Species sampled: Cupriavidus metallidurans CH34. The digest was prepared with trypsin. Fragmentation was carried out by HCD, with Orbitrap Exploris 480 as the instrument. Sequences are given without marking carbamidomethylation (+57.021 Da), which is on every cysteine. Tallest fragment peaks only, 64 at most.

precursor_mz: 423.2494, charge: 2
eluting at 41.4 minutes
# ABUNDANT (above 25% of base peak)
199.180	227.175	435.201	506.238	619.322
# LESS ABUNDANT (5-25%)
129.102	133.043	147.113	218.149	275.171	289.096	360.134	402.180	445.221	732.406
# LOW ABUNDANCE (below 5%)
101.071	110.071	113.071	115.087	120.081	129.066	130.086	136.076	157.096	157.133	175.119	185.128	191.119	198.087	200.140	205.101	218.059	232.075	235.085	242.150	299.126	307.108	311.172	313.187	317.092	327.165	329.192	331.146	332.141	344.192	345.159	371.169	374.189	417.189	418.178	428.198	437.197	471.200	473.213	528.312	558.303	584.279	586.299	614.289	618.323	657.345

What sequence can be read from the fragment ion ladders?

For the precursor at m/z 423.2494 in charge state 2+, the neutral mass is 844.484 Da.

y series, read from the C-terminus, starting from water plus a proton (19.018):
y1 147.113: +128.095 = K
y2 218.149: +71.036 = A
y3 275.171: +57.022 = G
y4 435.201: +160.030 = C(+57.02)
y5 506.238: +71.037 = A
y6 619.322: +113.084 = L/I
y7 732.406: +113.084 = L/I
Last y ion to whole peptide (MH+): 113.09 = L/I

The peptide in the match is LLLACGAK, at 844.484 Da by calculation. The steps do not tell L from I, so the letters chosen there are not shown by the ladders.

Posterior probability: 99%
Assignments: int(GA-CO) (101.071), int(GA) (129.066), y1-H2O (129.102), y1-NH3 (130.086), imm C(cam) (133.043), y1 (147.113), int(LA-CO) (157.133), int(LA) (185.128), a2 (199.180), y2-H2O (200.140), int(CG) (218.059), y2 (218.149), b2 (227.175), int(AC) (232.075), y3 (275.171), int(ACG) (289.096), int(LAC) (345.159), int(ACGA) (360.134), int(LACG) (402.180), y4-H2O (417.189), y4-NH3 (418.178), y4 (435.201), y5 (506.238), y6 (619.322), y7 (732.406)